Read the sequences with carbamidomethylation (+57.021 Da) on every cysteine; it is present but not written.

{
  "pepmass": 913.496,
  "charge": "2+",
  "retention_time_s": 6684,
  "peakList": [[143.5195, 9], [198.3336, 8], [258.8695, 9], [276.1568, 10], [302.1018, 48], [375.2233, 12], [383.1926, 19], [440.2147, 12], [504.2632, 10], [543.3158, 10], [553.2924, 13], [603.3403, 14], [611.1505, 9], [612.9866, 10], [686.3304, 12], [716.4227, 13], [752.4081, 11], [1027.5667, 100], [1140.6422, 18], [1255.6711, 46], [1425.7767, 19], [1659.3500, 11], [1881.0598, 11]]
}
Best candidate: LGTEGLDLPDVLVEVEK
Chance of being right: 0.99
Modified residues: none
Monoisotopic mass: 1824.9721 Da
Matched intensity: 69%
Cleavages seen: 9 of 16
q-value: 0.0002
Precursor neutral mass: 1824.977 Da
Explained peaks: 276.1568 [y2], 375.2233 [y3], 504.2632 [y4], 603.3403 [y5], 716.4227 [y6], 1027.5667 [y9], 1140.6422 [y10], 1255.6711 [y11], 1425.7767 [y13], 686.3304 [b7], 383.1926 [b4-H2O], 440.2147 [b5-H2O], 553.2924 [b6-H2O]

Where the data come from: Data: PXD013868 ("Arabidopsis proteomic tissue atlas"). The sample originates from Arabidopsis thaliana. The sample: strain: Columbia-0; genotype: wild type. Proteins were digested with trypsin. Data were collected with HCD fragmentation on Q Exactive HF.